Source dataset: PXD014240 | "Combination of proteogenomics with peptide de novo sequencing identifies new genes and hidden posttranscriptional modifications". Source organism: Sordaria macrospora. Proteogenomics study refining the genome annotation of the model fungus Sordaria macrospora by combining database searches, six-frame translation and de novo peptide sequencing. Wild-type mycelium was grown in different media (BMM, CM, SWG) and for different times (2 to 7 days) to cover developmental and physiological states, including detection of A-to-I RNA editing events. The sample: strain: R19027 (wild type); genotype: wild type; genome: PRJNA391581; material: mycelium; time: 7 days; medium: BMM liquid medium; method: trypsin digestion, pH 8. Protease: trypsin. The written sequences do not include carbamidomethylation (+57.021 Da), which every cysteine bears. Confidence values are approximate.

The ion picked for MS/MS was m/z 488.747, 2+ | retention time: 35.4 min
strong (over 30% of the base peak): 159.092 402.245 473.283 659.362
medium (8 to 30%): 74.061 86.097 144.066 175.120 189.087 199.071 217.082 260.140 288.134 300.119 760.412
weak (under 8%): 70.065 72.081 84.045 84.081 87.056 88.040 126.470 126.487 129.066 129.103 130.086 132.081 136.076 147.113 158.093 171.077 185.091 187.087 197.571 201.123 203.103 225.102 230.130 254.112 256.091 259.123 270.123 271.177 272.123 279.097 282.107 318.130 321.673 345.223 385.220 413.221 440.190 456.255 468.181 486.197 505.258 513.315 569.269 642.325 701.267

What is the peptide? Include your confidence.
DTTWAGGLR
Posterior probability: 99%

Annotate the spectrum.
74.061: imm. T
86.097: imm. L/I
88.040: a1
129.066: int. AG
158.093: y1-NH3
159.092: imm. W
175.120: y1
185.091: int. TT-H2O
189.087: a2
199.071: b2-H2O
203.103: int. TT
217.082: b2
260.140: int. TW-CO
270.123: int. TW-H2O
271.177: y2-NH3
288.134: int. TW
300.119: b3-H2O
318.130: b3
321.673: y6-NH3++
345.223: y3
385.220: y4-NH3
402.245: y4
456.255: y5-NH3
473.283: y5
486.197: b4-H2O
659.362: y6
760.412: y7

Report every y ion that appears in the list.
y1, y3, y4, y5, y6 and y7.

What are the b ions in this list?
b2 and b3.